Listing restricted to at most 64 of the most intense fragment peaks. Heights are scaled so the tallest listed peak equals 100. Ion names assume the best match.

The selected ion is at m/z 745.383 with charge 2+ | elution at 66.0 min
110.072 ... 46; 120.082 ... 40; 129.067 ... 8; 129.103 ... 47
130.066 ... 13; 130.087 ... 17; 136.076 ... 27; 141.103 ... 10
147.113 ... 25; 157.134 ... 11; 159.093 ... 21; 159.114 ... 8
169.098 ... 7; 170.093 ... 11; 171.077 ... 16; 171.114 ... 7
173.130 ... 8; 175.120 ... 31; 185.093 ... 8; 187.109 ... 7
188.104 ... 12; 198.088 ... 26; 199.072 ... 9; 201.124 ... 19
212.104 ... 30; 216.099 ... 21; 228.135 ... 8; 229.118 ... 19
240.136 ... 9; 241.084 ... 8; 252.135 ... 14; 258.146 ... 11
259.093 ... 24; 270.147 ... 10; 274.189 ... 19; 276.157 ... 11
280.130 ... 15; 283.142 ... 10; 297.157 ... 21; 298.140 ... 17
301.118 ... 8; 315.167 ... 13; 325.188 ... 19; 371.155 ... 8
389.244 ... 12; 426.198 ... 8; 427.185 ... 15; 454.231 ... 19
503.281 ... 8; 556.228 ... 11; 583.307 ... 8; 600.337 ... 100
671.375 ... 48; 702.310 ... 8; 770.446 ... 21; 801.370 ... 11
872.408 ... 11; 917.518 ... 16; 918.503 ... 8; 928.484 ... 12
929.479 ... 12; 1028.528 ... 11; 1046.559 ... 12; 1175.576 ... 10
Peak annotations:
y1 +K: 147.113
y2 +E: 276.157
y3 +L: 389.244
y4 +N: 503.281
y5 +P: 600.337
y6 +A: 671.375
y7 +V: 770.446
y8 +F: 917.518
y9 +E: 1046.559
b2 +QS: 216.099
b3 +V: 315.167
y1-H2O: 129.103
y1-NH3: 130.087
y2-H2O: 258.146
y5-NH3: 583.307
b2-H2O: 198.088
b2-NH3: 199.072
b3-H2O: 297.157
b3-NH3: 298.140
b4-H2O: 426.198
b4-NH3: 427.185
b5-NH3: 556.228
b6-H2O: 702.310
b7-H2O: 801.370
b8-H2O: 872.408
a2: 188.104
int. AP-CO: 141.103
int. SV-CO: 159.114
int. AP: 169.098
int. VA: 171.114
int. SV: 187.109
int. VE-CO: 201.124
int. PN: 212.104
int. NL: 228.135
int. VE: 229.118
int. EE-H2O: 241.084
int. EE: 259.093
int. APN: 283.142
int. PNL: 325.188
int. PNLE: 454.231
imm F: 120.082
Peptide call: QSVEEFVAPNLEK
Est. probability: 99%
Not ruled out: n/a
Modifications: none
Chemical formula: C66H104N16O23
Bonds covered: 11 of 12
Organism: Kuenenia stuttgartiensis
Neutral mass: 1488.751 Da

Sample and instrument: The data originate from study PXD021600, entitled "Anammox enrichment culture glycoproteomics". The study's record names Candidatus Kuenenia stuttgartensis and Candidatus Brocadia sapporoensis. Sample conditions: material: enrichment culture biomass. The digest was prepared with trypsin. The instrument was Q Exactive, and the fragmentation method was HCD.